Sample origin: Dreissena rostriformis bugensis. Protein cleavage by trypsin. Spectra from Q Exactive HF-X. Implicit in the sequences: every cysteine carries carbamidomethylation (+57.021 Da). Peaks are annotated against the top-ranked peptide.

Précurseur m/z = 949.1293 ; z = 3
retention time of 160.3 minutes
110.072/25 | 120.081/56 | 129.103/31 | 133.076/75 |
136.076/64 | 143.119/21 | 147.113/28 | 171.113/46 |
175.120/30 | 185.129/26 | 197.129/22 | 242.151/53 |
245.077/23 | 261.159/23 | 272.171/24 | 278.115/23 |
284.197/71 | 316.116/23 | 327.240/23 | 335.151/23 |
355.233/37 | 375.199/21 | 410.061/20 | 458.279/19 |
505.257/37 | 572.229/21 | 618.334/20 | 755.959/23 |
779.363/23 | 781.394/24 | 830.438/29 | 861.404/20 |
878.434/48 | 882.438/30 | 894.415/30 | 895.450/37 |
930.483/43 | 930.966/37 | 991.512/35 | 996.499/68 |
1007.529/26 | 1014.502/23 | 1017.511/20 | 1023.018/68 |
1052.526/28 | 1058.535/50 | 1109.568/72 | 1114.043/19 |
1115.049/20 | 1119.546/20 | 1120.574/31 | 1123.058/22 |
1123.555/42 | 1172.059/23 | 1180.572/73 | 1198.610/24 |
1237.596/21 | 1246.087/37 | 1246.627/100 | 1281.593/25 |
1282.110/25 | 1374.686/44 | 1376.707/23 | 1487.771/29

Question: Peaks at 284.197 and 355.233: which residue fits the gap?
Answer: The interval measures 71.036 and matches alanine (A), residue mass 71.037.

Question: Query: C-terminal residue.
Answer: It is arginine (R).

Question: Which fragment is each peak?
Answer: 110.072 [H immonium] | 136.076 [Y immonium] | 143.119 [a2] | 171.113 [b2] | 175.120 [y1] | 185.129 [internal LA] | 242.151 [internal LQ] | 245.077 [internal DE] | 284.197 [b3] | 316.116 [internal DEA] | 327.240 [a4] | 335.151 [y2] | 355.233 [b4] | 505.257 [y4] | 618.334 [y5] | 781.394 [y6] | 830.438 [y14(2+)] | 882.438 [y7] | 930.483 [y16(2+)] | 996.499 [y8] | 1014.502 [y18-NH3(2+)] | 1023.018 [y18(2+)] | 1058.535 [y19(2+)] | 1109.568 [y9] | 1114.043 [y20-H2O(2+)] | 1123.058 [y20(2+)] | 1123.555 [y20(2+) iso1] | 1172.059 [y21-NH3(2+)] | 1180.572 [y21(2+)] | 1237.596 [y22-NH3(2+)] | 1246.087 [y22(2+)] | 1246.627 [y10] | 1281.593 [y23(2+)] | 1374.686 [y11] | 1487.771 [y12]

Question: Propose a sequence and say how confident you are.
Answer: LGLAMDEAGQAETALQHLNTYLGICR - probable

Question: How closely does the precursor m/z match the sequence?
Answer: The calculated m/z equals 949.1372; accordingly, the error equals -8.4 ppm.

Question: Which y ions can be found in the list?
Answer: y1, y2, y4, y5, y6, y7, y8, y9, y10, y11, y12, y14, y16, y18, y19, y20, y21, y22 and y23.

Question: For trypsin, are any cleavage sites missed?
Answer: No, none.

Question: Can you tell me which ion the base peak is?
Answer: You are looking at y10 at m/z 1246.627, which corresponds to the last 10 residues (HLNTYLGICR), charge 1+.